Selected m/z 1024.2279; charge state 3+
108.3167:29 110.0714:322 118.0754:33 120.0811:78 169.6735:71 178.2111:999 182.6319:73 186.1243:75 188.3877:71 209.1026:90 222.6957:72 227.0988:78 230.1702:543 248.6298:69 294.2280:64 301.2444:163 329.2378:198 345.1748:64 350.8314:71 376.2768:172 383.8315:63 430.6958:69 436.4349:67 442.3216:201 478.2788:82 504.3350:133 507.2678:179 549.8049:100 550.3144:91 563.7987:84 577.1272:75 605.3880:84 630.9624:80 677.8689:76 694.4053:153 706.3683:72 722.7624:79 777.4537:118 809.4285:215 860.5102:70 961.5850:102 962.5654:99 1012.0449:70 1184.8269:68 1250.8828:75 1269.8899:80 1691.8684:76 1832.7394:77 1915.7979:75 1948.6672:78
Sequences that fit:
1. [+229.1629]-VIHDN[+0.9840]FGIVEGLM[+15.9949]TTVHAITATQK[+229.1629] (high)
Mods: a TMT 6/10/11-plex tag on the N-terminus, deamidation on N5, oxidation on M13 and a TMT 6/10/11-plex tag on K24
Calculated mass: 3069.6575 Da
Error: +1.4 ppm
Share of listed intensity explained: 46%
Bonds covered: 13 of 23
Neutral mass: 3069.662 Da
Order not shown by the fragments: H3-D4, F6-G7, V9-E10, L12-H17, A18-I19, T20-A21
Ion assignments: 110.07 [Imm-H], 120.08 [Imm-F], 230.17 [intact tag], 301.24 [a1], 329.24 [b1], 376.28 [y1], 442.32 [b2], 504.34 [y2], 507.27 [b7^2], 563.80 [b8^2], 605.39 [y3], 677.87 [b10^2], 694.41 [b4], 706.37 [b11^2], 777.45 [y5], 809.43 [b5], 961.59 [y7]

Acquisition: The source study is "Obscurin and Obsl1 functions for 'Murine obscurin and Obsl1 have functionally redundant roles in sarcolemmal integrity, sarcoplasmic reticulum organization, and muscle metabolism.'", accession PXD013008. The specimen is from Mus musculus. Conditions of this sample: run type: fraction series; material: tibialis anterior muscle. Protease: trypsin. Note that the data were acquired on LTQ Orbitrap Elite with HCD fragmentation.